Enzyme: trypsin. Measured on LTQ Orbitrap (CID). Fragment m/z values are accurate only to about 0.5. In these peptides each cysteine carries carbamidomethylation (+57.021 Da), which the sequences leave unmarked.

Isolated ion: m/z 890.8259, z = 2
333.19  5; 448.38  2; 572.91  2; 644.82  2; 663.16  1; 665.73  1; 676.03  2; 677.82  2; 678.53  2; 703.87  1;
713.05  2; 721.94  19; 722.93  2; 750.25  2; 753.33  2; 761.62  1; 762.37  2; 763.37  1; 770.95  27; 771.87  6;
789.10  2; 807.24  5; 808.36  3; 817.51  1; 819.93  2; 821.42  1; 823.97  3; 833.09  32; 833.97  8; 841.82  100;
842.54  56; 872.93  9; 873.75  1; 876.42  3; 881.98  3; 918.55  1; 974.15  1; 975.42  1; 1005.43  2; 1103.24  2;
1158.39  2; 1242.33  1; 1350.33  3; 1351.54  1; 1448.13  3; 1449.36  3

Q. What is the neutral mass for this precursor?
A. 1779.637 Da, found by subtracting 1.00728 from the m/z and multiplying the difference by 2.

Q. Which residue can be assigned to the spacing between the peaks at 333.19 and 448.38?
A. The residue mass of aspartate (D) is 115.03, which matches the gap of 115.19.

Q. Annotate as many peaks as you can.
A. y3+ at 333.19 | y4+ at 448.38 | y14++ at 770.95 | y12-H3PO4++ at 644.82 | y14-H3PO4++ at 721.94 | b10-H3PO4+ at 1005.43 | b13-H3PO4+ at 1350.33 | precursor-H3PO4++ at 841.82 | precursor-H2O++ at 881.98

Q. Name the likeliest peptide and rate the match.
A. {"(pyro)-QEPGGSHMS(ph)ETEDTGR": "probable"}